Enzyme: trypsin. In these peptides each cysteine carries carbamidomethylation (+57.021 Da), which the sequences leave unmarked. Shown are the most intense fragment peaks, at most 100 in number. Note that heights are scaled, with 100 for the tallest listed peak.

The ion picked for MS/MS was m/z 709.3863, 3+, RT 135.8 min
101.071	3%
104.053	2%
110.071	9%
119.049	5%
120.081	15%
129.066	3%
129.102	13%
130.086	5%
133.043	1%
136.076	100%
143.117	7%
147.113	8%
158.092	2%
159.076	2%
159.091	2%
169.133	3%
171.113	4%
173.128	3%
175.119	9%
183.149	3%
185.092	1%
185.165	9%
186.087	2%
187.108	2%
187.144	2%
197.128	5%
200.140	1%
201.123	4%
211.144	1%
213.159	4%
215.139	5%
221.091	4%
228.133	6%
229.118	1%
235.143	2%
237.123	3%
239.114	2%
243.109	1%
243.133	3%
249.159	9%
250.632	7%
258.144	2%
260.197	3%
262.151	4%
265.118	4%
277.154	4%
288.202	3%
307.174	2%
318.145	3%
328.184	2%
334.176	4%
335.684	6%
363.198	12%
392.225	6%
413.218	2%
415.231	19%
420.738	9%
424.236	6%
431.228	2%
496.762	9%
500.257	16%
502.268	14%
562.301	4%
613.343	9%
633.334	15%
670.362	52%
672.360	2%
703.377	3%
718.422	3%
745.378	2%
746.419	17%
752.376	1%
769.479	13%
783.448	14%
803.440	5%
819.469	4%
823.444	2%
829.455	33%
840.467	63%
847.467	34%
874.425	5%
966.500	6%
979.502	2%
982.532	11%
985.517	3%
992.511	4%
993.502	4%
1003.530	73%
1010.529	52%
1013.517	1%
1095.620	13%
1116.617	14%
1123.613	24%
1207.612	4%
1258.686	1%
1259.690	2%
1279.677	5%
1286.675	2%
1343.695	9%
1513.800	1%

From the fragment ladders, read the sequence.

The neutral mass is 2125.137 Da for the 3+ precursor at m/z 709.3863.

y ladder (C-terminus first), start = water + proton (19.018):
y1 175.119: +156.101 = R
y2 262.151: +87.032 = S
y3 363.198: +101.047 = T
y4 500.257: +137.059 = H
y5 613.343: +113.086 = L/I
y6 670.362: +57.019 = G
y7 783.448: +113.086 = L/I
y8 840.467: +57.019 = G
y9 1003.530: +163.063 = Y
y10 1116.617: +113.087 = L/I
y11 1279.677: +163.060 = Y
Beyond the last y ion, up to the whole peptide (MH+): 846.47 = a gap that this step does not resolve

b ions read from the N-terminal end; the starting point is a proton (1.007):
b 562.301: +561.294 = a gap that this step does not resolve
b 633.334: +71.033 = A
b 746.419: +113.085 = L/I
b 847.467: +101.048 = T
b 1010.529: +163.062 = Y
b 1123.613: +113.084 = L/I
b 1286.675: +163.062 = Y
b 1343.695: +57.020 = G
b 1513.800: +170.105 = perhaps A + V, or G + L/I (order unknown)

Partial sequence: [gap 561.294]ALTYLYGLGLHTSR. Read L as L or I.

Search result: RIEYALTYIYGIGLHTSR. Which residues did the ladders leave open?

RIEY accounts for the 561.294 gap (calc. 561.291).
Whole peptide: calculated 2125.132 Da, measured 2125.137.

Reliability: 99%
Identified fragments: {"immonium H": 110.071, "immonium Y": 136.076, "int. GI-CO": 143.117, "y1-NH3": 158.092, "int. GI": 171.113, "y1": 175.119, "int. LT-CO": 187.144, "int. LT-H2O": 197.128, "int. LT": 215.139, "int. YG": 221.091, "int. GIG": 228.133, "int. TY-CO": 237.123, "int. HT": 239.114, "int. IE": 243.133, "int. YI-CO": 249.159, "y4++": 250.632, "y2": 262.151, "int. TY": 265.118, "int. YI": 277.154, "y5++": 307.174, "int. IYG": 334.176, "y6++": 335.684, "y3": 363.198, "y7++": 392.225, "b7-H2O++": 415.231, "y8++": 420.738, "b7++": 424.236, "b8-H2O++": 496.762, "y4": 500.257, "y9++": 502.268, "b4": 562.301, "y5": 613.343, "b5": 633.334, "y6": 670.362, "precursor-H2O+++": 703.377, "a6": 718.422, "b6": 746.419, "y7": 783.448, "a7": 819.469, "y8-NH3": 823.444, "b7-H2O": 829.455, "y8": 840.467, "b7": 847.467, "a8": 982.532, "y17++": 985.517, "b8-H2O": 992.511, "b8-NH3": 993.502, "y9": 1003.530, "b8": 1010.529, "a9": 1095.620, "y10": 1116.617, "b9": 1123.613, "a10": 1258.686, "a10 isotope": 1259.690, "y11": 1279.677, "b10": 1286.675, "b11": 1343.695, "b13": 1513.800}